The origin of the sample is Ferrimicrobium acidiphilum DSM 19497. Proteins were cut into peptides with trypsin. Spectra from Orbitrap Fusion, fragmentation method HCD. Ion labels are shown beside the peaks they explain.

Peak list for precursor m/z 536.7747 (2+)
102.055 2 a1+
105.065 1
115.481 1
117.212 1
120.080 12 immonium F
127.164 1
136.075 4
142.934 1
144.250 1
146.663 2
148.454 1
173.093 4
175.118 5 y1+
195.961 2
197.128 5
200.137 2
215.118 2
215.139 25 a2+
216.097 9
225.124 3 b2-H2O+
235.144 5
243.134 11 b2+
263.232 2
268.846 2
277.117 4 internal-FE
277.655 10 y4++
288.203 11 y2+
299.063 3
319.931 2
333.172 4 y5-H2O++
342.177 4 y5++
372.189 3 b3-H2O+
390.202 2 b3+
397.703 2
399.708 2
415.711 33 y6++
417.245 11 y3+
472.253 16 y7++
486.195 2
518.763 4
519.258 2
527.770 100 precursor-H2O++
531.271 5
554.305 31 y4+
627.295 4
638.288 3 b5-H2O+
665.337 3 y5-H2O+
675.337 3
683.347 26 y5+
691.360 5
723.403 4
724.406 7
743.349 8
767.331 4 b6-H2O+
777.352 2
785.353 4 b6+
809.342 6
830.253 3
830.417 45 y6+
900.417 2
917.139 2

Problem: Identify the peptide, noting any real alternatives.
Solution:
#1 ELFEHELR: 0.99

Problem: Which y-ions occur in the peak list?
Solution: y1, y2, y3, y4, y5, y6 and y7.